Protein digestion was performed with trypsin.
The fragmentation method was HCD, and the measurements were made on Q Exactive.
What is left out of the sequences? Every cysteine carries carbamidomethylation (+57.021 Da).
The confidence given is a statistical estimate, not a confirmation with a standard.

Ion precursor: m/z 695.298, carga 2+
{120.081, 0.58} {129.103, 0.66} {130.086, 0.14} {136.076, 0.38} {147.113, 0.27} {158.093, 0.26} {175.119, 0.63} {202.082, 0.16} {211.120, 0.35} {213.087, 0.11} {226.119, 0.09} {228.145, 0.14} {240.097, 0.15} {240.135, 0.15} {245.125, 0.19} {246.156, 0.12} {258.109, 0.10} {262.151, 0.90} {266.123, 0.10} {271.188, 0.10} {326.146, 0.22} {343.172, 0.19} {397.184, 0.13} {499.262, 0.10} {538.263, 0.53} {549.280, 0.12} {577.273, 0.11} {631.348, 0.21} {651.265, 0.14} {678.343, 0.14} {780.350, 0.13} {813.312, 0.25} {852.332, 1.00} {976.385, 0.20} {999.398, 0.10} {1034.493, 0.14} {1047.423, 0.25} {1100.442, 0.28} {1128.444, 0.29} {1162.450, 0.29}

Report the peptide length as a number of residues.
It has 11 residues.

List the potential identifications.
ARDAYCDFESR (confidence 0.99)

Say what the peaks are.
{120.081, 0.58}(imm. F) {129.103, 0.66}(unknown) {130.086, 0.14}(unknown) {136.076, 0.38}(imm. Y) {147.113, 0.27}(unknown) {158.093, 0.26}(y1-NH3) {175.119, 0.63}(y1) {202.082, 0.16}(unknown) {211.120, 0.35}(b2-NH3) {213.087, 0.11}(unknown) {226.119, 0.09}(unknown) {228.145, 0.14}(b2) {240.097, 0.15}(unknown) {240.135, 0.15}(unknown) {245.125, 0.19}(y2-NH3) {246.156, 0.12}(unknown) {258.109, 0.10}(unknown) {262.151, 0.90}(y2) {266.123, 0.10}(unknown) {271.188, 0.10}(unknown) {326.146, 0.22}(b3-NH3) {343.172, 0.19}(b3) {397.184, 0.13}(b4-NH3) {499.262, 0.10}(unknown) {538.263, 0.53}(y4) {549.280, 0.12}(a5) {577.273, 0.11}(b5) {631.348, 0.21}(unknown) {651.265, 0.14}(y10-NH3 2+) {678.343, 0.14}(unknown) {780.350, 0.13}(unknown) {813.312, 0.25}(unknown) {852.332, 1.00}(b7) {976.385, 0.20}(y7) {999.398, 0.10}(b8) {1034.493, 0.14}(unknown) {1047.423, 0.25}(y8) {1100.442, 0.28}(a9) {1128.444, 0.29}(b9) {1162.450, 0.29}(y9)

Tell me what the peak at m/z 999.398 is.
You are looking at b8 at m/z 999.398, which corresponds to the first 8 residues (ARDAYCDF), charge 1+.